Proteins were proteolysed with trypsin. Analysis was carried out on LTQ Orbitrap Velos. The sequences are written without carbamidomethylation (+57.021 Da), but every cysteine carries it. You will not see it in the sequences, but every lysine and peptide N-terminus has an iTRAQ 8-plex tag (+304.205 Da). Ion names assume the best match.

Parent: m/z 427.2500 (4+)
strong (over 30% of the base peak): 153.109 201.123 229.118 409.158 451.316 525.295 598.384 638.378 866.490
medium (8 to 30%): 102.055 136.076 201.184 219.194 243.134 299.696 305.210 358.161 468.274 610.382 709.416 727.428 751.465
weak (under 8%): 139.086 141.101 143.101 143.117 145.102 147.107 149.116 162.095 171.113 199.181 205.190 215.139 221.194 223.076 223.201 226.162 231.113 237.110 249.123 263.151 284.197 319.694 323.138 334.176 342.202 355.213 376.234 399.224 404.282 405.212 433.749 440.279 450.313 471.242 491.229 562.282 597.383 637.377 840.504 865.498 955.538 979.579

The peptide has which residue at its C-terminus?
That is lysine (K).

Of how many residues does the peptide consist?
Residue count: 9.

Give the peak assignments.
  451.316 y1 +K
  226.162 y1(2+)
  598.384 y2 +F
  299.696 y2(2+)
  727.428 y3 +E
  840.504 y4 +L
  955.538 y5 +D
  468.274 b1 +Y
  525.295 b2 +G
  638.378 b3 +L
  751.465 b4 +I
  866.490 b5 +D
  979.579 b6 +L
  709.416 y3-H2O
  355.213 y3-H2O(2+)
  440.279 a1
  610.382 a3
  143.117 GL-CO internal
  171.113 GL internal
  201.123 ID-CO internal
  215.139 LE-CO internal
  229.118 ID internal
  243.134 LE internal
  284.197 GLI internal
  342.202 LID internal
  358.161 DLE internal
  399.224 GLID internal
  471.242 IDLE internal
  102.055 immonium E
  136.076 immonium Y
  305.210 tag ion

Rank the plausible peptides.
YGLIDLEFK
Confidence in the match: strong

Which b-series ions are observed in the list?
b1, b2, b3, b4, b5 and b6.

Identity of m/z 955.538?
The annotation at m/z 955.538 is y5, which stands for the last 5 residues (DLEFK), charge 1+.

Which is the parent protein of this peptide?
ADF-H domain-containing protein (PTTT1_LOCUS20710, A0A8J9S638), residues 47 to 55.